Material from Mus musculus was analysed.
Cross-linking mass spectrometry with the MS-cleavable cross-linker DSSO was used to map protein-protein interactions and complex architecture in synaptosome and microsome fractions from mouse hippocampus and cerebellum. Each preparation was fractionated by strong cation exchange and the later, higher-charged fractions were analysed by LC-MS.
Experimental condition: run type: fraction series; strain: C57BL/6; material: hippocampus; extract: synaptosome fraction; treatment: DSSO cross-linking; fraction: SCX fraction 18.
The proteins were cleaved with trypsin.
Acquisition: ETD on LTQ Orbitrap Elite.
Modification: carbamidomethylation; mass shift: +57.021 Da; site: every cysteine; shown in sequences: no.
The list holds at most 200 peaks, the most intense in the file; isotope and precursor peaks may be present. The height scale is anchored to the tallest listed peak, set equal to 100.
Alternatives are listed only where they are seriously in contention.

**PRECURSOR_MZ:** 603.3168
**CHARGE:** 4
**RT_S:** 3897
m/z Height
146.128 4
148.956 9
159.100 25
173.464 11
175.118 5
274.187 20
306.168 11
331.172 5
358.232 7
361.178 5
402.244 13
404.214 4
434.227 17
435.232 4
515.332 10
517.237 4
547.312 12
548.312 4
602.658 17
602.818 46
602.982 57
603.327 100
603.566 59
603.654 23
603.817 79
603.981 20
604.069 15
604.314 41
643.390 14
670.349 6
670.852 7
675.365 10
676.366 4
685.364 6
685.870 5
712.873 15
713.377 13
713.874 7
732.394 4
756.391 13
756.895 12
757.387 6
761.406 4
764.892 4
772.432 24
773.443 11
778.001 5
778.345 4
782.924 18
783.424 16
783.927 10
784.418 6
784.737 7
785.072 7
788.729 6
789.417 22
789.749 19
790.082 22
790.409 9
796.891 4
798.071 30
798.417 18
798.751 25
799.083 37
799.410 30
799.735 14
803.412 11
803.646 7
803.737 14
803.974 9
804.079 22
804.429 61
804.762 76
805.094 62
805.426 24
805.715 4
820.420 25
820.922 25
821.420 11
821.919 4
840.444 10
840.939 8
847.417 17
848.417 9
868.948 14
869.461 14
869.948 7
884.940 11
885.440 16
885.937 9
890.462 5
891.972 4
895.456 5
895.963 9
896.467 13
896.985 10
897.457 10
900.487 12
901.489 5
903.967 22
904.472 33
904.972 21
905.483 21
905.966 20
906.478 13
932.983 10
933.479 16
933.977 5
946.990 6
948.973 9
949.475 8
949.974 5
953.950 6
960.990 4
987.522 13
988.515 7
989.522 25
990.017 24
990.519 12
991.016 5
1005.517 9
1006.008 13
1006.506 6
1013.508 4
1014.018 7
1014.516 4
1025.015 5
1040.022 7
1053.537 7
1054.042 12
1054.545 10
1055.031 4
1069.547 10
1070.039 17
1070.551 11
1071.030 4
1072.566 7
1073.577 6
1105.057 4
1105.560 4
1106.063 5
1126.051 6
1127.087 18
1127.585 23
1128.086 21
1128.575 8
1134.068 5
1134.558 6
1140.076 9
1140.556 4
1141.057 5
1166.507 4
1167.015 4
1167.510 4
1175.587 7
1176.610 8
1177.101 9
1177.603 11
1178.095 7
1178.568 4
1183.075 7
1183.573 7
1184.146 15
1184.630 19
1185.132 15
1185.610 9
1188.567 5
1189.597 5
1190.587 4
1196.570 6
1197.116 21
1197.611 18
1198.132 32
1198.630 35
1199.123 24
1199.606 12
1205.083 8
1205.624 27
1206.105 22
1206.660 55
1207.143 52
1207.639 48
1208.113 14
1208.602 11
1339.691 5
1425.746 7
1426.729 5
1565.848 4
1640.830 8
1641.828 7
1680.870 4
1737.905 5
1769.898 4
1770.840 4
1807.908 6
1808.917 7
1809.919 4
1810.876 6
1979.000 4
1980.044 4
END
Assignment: KQQLQEQSAPPSKPDGQLQFR
Estimated probability: 99%
Other contenders: nothing close
Mods: none
Monoisotopic mass: 2409.2401 Da
Error: -0.8 ppm
Bonds covered: 16 of 20
Taxon: Mus musculus
Precursor neutral mass: 2409.238 Da
Residues whose order the peaks leave open: A9-S12, K13-P14
Fragment annotation:
m/z 146.128: c1
m/z 159.100: z1
m/z 175.118: y1
m/z 274.187: c2
m/z 306.168: z2
m/z 402.244: c3
m/z 434.227: z3
m/z 435.232: z3+H
m/z 515.332: c4
m/z 547.312: z4
m/z 548.312: z4 M+1
m/z 643.390: c5
m/z 670.349: c12 2+
m/z 670.852: c12 2+ M+1
m/z 675.365: z5
m/z 676.366: z5 M+1
m/z 712.873: z13 2+
m/z 713.377: z13 2+ M+1
m/z 713.874: z13 2+ M+2
m/z 732.394: z6
m/z 756.391: z14 2+
m/z 756.895: z14 2+ M+1
m/z 772.432: c6
m/z 782.924: c14 2+
m/z 783.424: c14 2+ M+1
m/z 783.927: c14 2+ M+2
m/z 820.420: z15 2+
m/z 820.922: z15 2+ M+1
m/z 821.420: z15 2+ M+2
m/z 821.919: z15 2+ M+3
m/z 840.444: c15 2+
m/z 840.939: c15 2+ M+1
m/z 847.417: z7
m/z 848.417: z7 M+1
m/z 868.948: c16 2+
m/z 884.940: z16 2+
m/z 885.440: z16 2+ M+1
m/z 885.937: z16 2+ M+2
m/z 900.487: c7
m/z 901.489: c7 M+1
m/z 932.983: c17 2+
m/z 933.479: c17 2+ M+1
m/z 933.977: c17 2+ M+2
m/z 948.973: z17 2+
m/z 949.475: z17 2+ M+1
m/z 949.974: z17 2+ M+2
m/z 987.522: c8
m/z 989.522: c18 2+
m/z 990.017: c18 2+ M+1
m/z 990.519: c18 2+ M+2
m/z 991.016: c18 2+ M+3
m/z 1005.517: z18 2+
m/z 1053.537: c19 2+
m/z 1054.042: c19 2+ M+1
m/z 1054.545: c19 2+ M+2
m/z 1069.547: z19 2+
m/z 1070.039: z19 2+ M+1
m/z 1072.566: z9
m/z 1073.577: z9+H
m/z 1127.087: c20 2+
m/z 1127.585: c20 2+ M+1
m/z 1128.086: c20 2+ M+2
m/z 1205.624: prec 2+
m/z 1339.691: c12
m/z 1425.746: z13+H
m/z 1640.830: z15+H
m/z 1641.828: z15+H M+1